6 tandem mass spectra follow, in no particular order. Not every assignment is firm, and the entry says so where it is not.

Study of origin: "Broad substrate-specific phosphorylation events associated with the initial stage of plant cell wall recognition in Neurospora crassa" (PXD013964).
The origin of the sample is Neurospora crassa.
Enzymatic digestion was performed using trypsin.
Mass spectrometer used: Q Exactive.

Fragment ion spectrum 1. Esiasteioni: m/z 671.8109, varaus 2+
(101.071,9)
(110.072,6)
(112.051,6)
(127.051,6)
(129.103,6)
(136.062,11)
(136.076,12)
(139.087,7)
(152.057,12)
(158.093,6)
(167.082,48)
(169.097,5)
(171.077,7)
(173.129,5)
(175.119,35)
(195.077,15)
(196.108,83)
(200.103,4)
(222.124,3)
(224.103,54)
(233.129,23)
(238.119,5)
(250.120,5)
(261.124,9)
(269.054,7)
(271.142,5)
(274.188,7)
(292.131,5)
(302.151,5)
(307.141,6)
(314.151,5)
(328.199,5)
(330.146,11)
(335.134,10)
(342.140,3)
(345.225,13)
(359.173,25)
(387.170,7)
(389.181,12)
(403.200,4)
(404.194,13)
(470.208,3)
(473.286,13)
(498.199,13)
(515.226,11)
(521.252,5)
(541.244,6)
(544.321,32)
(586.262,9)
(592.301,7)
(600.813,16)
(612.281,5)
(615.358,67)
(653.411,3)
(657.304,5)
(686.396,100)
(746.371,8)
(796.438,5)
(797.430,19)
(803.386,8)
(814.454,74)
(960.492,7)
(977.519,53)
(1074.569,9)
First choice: TS[+79.9663]PYQAAAQAVR (very likely); alternatively T[+79.9663]SPYQAAAQAVR (long shot)
Mods: phosphorylation on S2
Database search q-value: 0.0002
Neutral mass: 1341.607 Da
Order not shown by the fragments: T1-S2
Annotation (first sequence):
(101.071,9) <Imm-Q>
(110.072,6) <none>
(112.051,6) <none>
(127.051,6) <none>
(129.103,6) <none>
(136.062,11) <none>
(136.076,12) <Imm-Y>
(139.087,7) <none>
(152.057,12) <none>
(158.093,6) <y1-NH3>
(167.082,48) <none>
(169.097,5) <none>
(171.077,7) <b2-H3PO4>
(173.129,5) <none>
(175.119,35) <y1>
(195.077,15) <none>
(196.108,83) <none>
(200.103,4) <int QA>
(222.124,3) <none>
(224.103,54) <none>
(233.129,23) <int PY-CO>
(238.119,5) <none>
(250.120,5) <none>
(261.124,9) <int PY>
(269.054,7) <b2>
(271.142,5) <int QAA>
(274.188,7) <y2>
(292.131,5) <int YQ>
(302.151,5) <none>
(307.141,6) <none>
(314.151,5) <none>
(328.199,5) <y3-NH3>
(330.146,11) <none>
(335.134,10) <none>
(342.140,3) <none>
(345.225,13) <y3>
(359.173,25) <none>
(387.170,7) <none>
(389.181,12) <int PYQ>
(403.200,4) <none>
(404.194,13) <none>
(470.208,3) <none>
(473.286,13) <y4>
(498.199,13) <none>
(515.226,11) <none>
(521.252,5) <none>
(541.244,6) <none>
(544.321,32) <y5>
(586.262,9) <none>
(592.301,7) <none>
(600.813,16) <none>
(612.281,5) <y11-H2O^2>
(615.358,67) <y6>
(653.411,3) <none>
(657.304,5) <none>
(686.396,100) <y7>
(746.371,8) <none>
(796.438,5) <none>
(797.430,19) <y8-NH3>
(803.386,8) <none>
(814.454,74) <y8>
(960.492,7) <y9-NH3>
(977.519,53) <y9>
(1074.569,9) <y10>

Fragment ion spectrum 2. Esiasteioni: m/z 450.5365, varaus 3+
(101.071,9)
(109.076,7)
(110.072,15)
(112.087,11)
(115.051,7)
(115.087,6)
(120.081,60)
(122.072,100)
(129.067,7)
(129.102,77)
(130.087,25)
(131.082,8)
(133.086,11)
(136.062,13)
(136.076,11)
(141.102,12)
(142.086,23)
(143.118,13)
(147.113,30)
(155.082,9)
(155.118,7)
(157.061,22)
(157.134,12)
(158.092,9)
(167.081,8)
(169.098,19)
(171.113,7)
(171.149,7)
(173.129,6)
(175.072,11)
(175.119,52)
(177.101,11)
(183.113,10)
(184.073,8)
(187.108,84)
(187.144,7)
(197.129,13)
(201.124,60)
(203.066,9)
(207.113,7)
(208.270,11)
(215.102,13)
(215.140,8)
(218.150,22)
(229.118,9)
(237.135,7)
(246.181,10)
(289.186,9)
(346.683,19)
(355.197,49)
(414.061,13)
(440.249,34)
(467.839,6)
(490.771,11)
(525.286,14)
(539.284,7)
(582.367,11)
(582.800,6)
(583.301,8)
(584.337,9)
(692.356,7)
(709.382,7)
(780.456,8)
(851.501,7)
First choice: SDS[+79.9663]TGLPGSHRR (very likely)
Mods: phosphorylation on S3
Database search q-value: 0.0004
Neutral mass: 1348.588 Da
Order not shown by the fragments: S1-D2, G5-L6, P7-R11
Annotation:
(101.071,9) <none>
(109.076,7) <none>
(110.072,15) <Imm-H>
(112.087,11) <Imm-R-NH3>
(115.051,7) <none>
(115.087,6) <none>
(120.081,60) <none>
(122.072,100) <none>
(129.067,7) <none>
(129.102,77) <none>
(130.087,25) <none>
(131.082,8) <none>
(133.086,11) <none>
(136.062,13) <none>
(136.076,11) <none>
(141.102,12) <none>
(142.086,23) <none>
(143.118,13) <none>
(147.113,30) <none>
(155.082,9) <none>
(155.118,7) <none>
(157.061,22) <none>
(157.134,12) <none>
(158.092,9) <y1-NH3>
(167.081,8) <none>
(169.098,19) <none>
(171.113,7) <none>
(171.149,7) <none>
(173.129,6) <none>
(175.072,11) <a2>
(175.119,52) <y1>
(177.101,11) <none>
(183.113,10) <none>
(184.073,8) <none>
(187.108,84) <none>
(187.144,7) <none>
(197.129,13) <none>
(201.124,60) <none>
(203.066,9) <b2>
(207.113,7) <none>
(208.270,11) <none>
(215.102,13) <none>
(215.140,8) <none>
(218.150,22) <none>
(229.118,9) <none>
(237.135,7) <none>
(246.181,10) <none>
(289.186,9) <none>
(346.683,19) <y6-NH3^2>
(355.197,49) <y6^2>
(414.061,13) <none>
(440.249,34) <y8^2>
(467.839,6) <none>
(490.771,11) <y9^2>
(525.286,14) <y10-H3PO4^2>
(539.284,7) <none>
(582.367,11) <none>
(582.800,6) <y11-H3PO4^2>
(583.301,8) <y11-H3PO4^2 13C>
(584.337,9) <none>
(692.356,7) <y6-NH3>
(709.382,7) <y6>
(780.456,8) <none>
(851.501,7) <none>

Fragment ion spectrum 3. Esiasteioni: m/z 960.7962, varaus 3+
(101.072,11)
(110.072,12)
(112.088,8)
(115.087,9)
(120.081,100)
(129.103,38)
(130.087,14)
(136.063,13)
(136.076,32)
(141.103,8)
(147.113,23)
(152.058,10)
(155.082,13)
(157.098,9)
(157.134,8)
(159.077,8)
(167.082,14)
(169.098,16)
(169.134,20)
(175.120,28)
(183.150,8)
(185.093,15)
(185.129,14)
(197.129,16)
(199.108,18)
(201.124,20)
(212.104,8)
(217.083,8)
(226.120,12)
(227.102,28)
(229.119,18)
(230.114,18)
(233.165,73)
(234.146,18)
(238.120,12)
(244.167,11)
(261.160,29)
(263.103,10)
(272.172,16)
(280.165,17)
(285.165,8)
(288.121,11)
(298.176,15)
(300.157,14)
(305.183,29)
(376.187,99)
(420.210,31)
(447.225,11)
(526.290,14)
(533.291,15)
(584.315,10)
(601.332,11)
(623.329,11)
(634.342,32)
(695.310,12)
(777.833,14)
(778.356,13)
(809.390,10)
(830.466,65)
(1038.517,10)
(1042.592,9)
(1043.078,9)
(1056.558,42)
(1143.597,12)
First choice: IFDLADQRPATS[+79.9663]PSGTSPEPVTIDASK (toss-up); alternatively IFDLADQRPATSPS[+79.9663]GTSPEPVTIDASK (long shot); alternatively IFDLADQRPAT[+79.9663]SPSGTSPEPVTIDASK (long shot)
Neutral mass: 2879.367 Da
Annotation (first sequence):
(101.072,11) <Imm-Q>
(110.072,12) <none>
(112.088,8) <Imm-R-NH3>
(115.087,9) <none>
(120.081,100) <Imm-F>
(129.103,38) <y1-H2O>
(130.087,14) <y1-NH3>
(136.063,13) <none>
(136.076,32) <none>
(141.103,8) <int PA-CO>
(147.113,23) <y1>
(152.058,10) <none>
(155.082,13) <none>
(157.098,9) <int PS-CO>
(157.134,8) <int LA-CO>
(159.077,8) <int GT>
(167.082,14) <int PS-H2O>
(169.098,16) <int PA>
(169.134,20) <int PV-CO>
(175.120,28) <none>
(183.150,8) <none>
(185.093,15) <int PS>
(185.129,14) <int LA>
(197.129,16) <int PV>
(199.108,18) <int PE-CO>
(201.124,20) <int VT>
(212.104,8) <none>
(217.083,8) <none>
(226.120,12) <none>
(227.102,28) <int PE>
(229.119,18) <int DL>
(230.114,18) <none>
(233.165,73) <a2>
(234.146,18) <y2>
(238.120,12) <none>
(244.167,11) <none>
(261.160,29) <b2>
(263.103,10) <int FD>
(272.172,16) <none>
(280.165,17) <int PVT-H2O>
(285.165,8) <int QR>
(288.121,11) <none>
(298.176,15) <int PVT>
(300.157,14) <int DLA>
(305.183,29) <y3>
(376.187,99) <b3>
(420.210,31) <y4>
(447.225,11) <int FDLA>
(526.290,14) <int PVTID>
(533.291,15) <y5>
(584.315,10) <none>
(601.332,11) <none>
(623.329,11) <none>
(634.342,32) <y6>
(695.310,12) <none>
(777.833,14) <none>
(778.356,13) <none>
(809.390,10) <none>
(830.466,65) <y8>
(1038.517,10) <none>
(1042.592,9) <none>
(1043.078,9) <none>
(1056.558,42) <b9>
(1143.597,12) <y11>

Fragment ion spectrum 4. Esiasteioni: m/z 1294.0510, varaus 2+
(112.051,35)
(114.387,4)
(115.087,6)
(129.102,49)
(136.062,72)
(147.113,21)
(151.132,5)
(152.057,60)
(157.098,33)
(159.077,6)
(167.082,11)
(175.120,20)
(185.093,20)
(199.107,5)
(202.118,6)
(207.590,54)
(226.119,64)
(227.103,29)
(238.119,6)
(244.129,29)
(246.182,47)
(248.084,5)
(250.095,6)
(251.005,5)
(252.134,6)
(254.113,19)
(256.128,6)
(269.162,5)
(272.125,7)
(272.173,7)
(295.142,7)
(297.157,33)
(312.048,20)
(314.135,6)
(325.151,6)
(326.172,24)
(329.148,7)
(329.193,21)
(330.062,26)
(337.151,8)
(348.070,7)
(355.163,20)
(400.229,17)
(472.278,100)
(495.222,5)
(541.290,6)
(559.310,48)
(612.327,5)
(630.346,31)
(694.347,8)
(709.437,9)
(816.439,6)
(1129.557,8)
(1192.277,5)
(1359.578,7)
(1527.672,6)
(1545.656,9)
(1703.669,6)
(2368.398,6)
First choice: GVSAPSSTTGVDADDDES[+79.9663]SVASPEVK (likely); alternatively GVSAPSSTTGVDADDDESS[+79.9663]VASPEVK (long shot)
Neutral mass: 2586.087 Da
Annotation (first sequence):
(112.051,35) <none>
(114.387,4) <none>
(115.087,6) <none>
(129.102,49) <a2>
(136.062,72) <none>
(147.113,21) <y1>
(151.132,5) <none>
(152.057,60) <none>
(157.098,33) <b2>
(159.077,6) <int SA>
(167.082,11) <int PS-H2O>
(175.120,20) <none>
(185.093,20) <int PS>
(199.107,5) <int PE-CO>
(202.118,6) <none>
(207.590,54) <none>
(226.119,64) <b3-H2O>
(227.103,29) <int PE>
(238.119,6) <int SAP-H2O>
(244.129,29) <b3>
(246.182,47) <y2>
(248.084,5) <none>
(250.095,6) <none>
(251.005,5) <none>
(252.134,6) <none>
(254.113,19) <int PSS-H2O>
(256.128,6) <int SAP>
(269.162,5) <none>
(272.125,7) <int PSS>
(272.173,7) <none>
(295.142,7) <none>
(297.157,33) <b4-H2O>
(312.048,20) <none>
(314.135,6) <int SPE>
(325.151,6) <none>
(326.172,24) <int PEV>
(329.148,7) <none>
(329.193,21) <none>
(330.062,26) <none>
(337.151,8) <none>
(348.070,7) <none>
(355.163,20) <none>
(400.229,17) <none>
(472.278,100) <y4>
(495.222,5) <none>
(541.290,6) <none>
(559.310,48) <y5>
(612.327,5) <none>
(630.346,31) <y6>
(694.347,8) <none>
(709.437,9) <none>
(816.439,6) <none>
(1129.557,8) <none>
(1192.277,5) <none>
(1359.578,7) <none>
(1527.672,6) <none>
(1545.656,9) <y15-H3PO4>
(1703.669,6) <none>
(2368.398,6) <none>

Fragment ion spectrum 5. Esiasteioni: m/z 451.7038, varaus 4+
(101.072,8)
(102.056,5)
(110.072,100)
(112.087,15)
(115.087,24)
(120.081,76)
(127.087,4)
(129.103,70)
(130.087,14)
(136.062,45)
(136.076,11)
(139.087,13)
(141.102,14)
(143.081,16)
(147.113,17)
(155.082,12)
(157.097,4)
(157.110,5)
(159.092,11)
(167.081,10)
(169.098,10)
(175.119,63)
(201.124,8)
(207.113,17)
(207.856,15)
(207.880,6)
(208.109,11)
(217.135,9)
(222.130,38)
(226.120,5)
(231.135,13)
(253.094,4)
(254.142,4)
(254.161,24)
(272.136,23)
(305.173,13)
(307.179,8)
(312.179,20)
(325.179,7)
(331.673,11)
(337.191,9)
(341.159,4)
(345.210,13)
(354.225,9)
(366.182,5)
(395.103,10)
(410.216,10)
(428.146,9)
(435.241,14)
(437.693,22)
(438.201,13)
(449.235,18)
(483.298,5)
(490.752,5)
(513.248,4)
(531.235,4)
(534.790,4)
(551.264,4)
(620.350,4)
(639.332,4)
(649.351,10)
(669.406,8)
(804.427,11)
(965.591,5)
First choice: RPSS[+79.9663]PSSFNDSLHHR (likely); alternatively RPS[+79.9663]SPSSFNDSLHHR (long shot); alternatively RPSSPSS[+79.9663]FNDSLHHR (long shot); alternatively RPSSPS[+79.9663]SFNDSLHHR (long shot)
Neutral mass: 1802.786 Da
Annotation (first sequence):
(101.072,8) <none>
(102.056,5) <none>
(110.072,100) <Imm-H>
(112.087,15) <Imm-R-NH3>
(115.087,24) <none>
(120.081,76) <Imm-F>
(127.087,4) <none>
(129.103,70) <none>
(130.087,14) <none>
(136.062,45) <none>
(136.076,11) <none>
(139.087,13) <none>
(141.102,14) <none>
(143.081,16) <none>
(147.113,17) <none>
(155.082,12) <none>
(157.097,4) <none>
(157.110,5) <none>
(159.092,11) <none>
(167.081,10) <none>
(169.098,10) <none>
(175.119,63) <y1>
(201.124,8) <none>
(207.113,17) <none>
(207.856,15) <none>
(207.880,6) <none>
(208.109,11) <none>
(217.135,9) <none>
(222.130,38) <none>
(226.120,5) <none>
(231.135,13) <none>
(253.094,4) <none>
(254.142,4) <none>
(254.161,24) <b2>
(272.136,23) <none>
(305.173,13) <none>
(307.179,8) <none>
(312.179,20) <y2>
(325.179,7) <y5^2>
(331.673,11) <none>
(337.191,9) <none>
(341.159,4) <none>
(345.210,13) <none>
(354.225,9) <none>
(366.182,5) <none>
(395.103,10) <none>
(410.216,10) <b4-H3PO4>
(428.146,9) <none>
(435.241,14) <none>
(437.693,22) <none>
(438.201,13) <none>
(449.235,18) <y3>
(483.298,5) <none>
(490.752,5) <none>
(513.248,4) <y8^2>
(531.235,4) <none>
(534.790,4) <none>
(551.264,4) <none>
(620.350,4) <none>
(639.332,4) <none>
(649.351,10) <y5>
(669.406,8) <none>
(804.427,11) <none>
(965.591,5) <none>

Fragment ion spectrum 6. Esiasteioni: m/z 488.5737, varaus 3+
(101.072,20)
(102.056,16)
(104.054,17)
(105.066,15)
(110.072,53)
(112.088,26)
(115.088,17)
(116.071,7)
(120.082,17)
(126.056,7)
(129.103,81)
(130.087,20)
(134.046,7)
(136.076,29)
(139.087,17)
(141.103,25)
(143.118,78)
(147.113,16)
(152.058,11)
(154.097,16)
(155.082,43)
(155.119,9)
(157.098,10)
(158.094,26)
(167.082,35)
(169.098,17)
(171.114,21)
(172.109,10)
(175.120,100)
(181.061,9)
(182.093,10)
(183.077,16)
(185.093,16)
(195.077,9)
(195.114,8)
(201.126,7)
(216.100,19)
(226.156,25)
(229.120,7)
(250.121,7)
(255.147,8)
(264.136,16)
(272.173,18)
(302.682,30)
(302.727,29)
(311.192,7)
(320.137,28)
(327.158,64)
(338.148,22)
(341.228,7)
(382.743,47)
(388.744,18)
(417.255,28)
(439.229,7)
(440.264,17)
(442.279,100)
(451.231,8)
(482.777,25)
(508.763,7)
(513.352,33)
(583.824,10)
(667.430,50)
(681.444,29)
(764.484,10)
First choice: QATTMS[+79.9663]PPKPAVR (near certain)
Mods: phosphorylation on S6
Neutral mass: 1462.699 Da
Order not shown by the fragments: Q1-S6, P8-K9, P10-V12
Annotation:
(101.072,20) <a1>
(102.056,16) <none>
(104.054,17) <Imm-M>
(105.066,15) <none>
(110.072,53) <none>
(112.088,26) <Imm-R-NH3>
(115.088,17) <none>
(116.071,7) <none>
(120.082,17) <none>
(126.056,7) <none>
(129.103,81) <none>
(130.087,20) <none>
(134.046,7) <none>
(136.076,29) <none>
(139.087,17) <none>
(141.103,25) <none>
(143.118,78) <none>
(147.113,16) <none>
(152.058,11) <none>
(154.097,16) <none>
(155.082,43) <none>
(155.119,9) <none>
(157.098,10) <none>
(158.094,26) <y1-NH3>
(167.082,35) <none>
(169.098,17) <none>
(171.114,21) <none>
(172.109,10) <a2>
(175.120,100) <y1>
(181.061,9) <none>
(182.093,10) <b2-H2O>
(183.077,16) <b2-NH3>
(185.093,16) <none>
(195.077,9) <none>
(195.114,8) <none>
(201.126,7) <none>
(216.100,19) <none>
(226.156,25) <none>
(229.120,7) <none>
(250.121,7) <none>
(255.147,8) <none>
(264.136,16) <none>
(272.173,18) <none>
(302.682,30) <none>
(302.727,29) <none>
(311.192,7) <none>
(320.137,28) <none>
(327.158,64) <none>
(338.148,22) <none>
(341.228,7) <none>
(382.743,47) <y7^2>
(388.744,18) <none>
(417.255,28) <y8-H3PO4^2>
(439.229,7) <none>
(440.264,17) <none>
(442.279,100) <y4>
(451.231,8) <none>
(482.777,25) <y9-H3PO4^2>
(508.763,7) <none>
(513.352,33) <none>
(583.824,10) <y11-H3PO4^2>
(667.430,50) <y6>
(681.444,29) <none>
(764.484,10) <y7>